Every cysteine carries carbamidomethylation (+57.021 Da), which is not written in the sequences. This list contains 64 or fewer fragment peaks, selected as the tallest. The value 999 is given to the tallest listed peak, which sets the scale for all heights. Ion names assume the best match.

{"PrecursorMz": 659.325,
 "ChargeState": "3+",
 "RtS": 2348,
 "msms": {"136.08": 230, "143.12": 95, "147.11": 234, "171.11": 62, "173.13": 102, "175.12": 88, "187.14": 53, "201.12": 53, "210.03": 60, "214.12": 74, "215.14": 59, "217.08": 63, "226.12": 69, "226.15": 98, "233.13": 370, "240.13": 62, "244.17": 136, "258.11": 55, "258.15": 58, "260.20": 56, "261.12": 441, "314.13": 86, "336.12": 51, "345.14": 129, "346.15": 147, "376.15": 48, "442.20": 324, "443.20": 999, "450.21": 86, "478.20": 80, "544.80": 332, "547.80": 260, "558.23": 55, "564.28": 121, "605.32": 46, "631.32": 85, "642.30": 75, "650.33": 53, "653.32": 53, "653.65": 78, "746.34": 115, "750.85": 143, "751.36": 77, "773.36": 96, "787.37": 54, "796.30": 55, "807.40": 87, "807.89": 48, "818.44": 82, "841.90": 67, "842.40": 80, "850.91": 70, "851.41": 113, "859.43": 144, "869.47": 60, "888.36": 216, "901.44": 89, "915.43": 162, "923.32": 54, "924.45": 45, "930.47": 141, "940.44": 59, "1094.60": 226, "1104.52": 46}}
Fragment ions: a2 = 143.12, y1 = 147.11, b2 = 171.11, a3 = 258.15, y9 2+ = 544.80, y14 3+ = 564.28, y5 = 605.32, prec-H2O 3+ = 653.32, prec-NH3 3+ = 653.65, b13 2+ = 750.85, b15-H2O 2+ = 841.90, b15-NH3 2+ = 842.40, b15 2+ = 850.91, b15 2+ 13C = 851.41, b8 = 888.36, b16 2+ = 915.43
Best candidate: AVDSREDDDRIVELSEK
Assignment confidence: 90%
Lower-ranked matches: n/a
Cleavages seen: 7 of 16; From protein: Uncharacterized protein (Esi_0387_0002, D7FZT4); Residues: 347-363; Observed mass: 1974.953 Da; Order not shown by the fragments: A1-V2, S4-D8, D9-V12, L14-S15

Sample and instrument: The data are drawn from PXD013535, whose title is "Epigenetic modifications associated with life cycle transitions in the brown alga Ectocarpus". The sample originates from Ectocarpus siliculosus. Experimental condition: strain: Ec32; material: histones from isolated nuclei; extract: acid-extracted histones, SDS-PAGE gel band, protease digest. Protease for the digest: trypsin. The mass spectrometer used was Q Exactive HF-X, with HCD as the fragmentation method.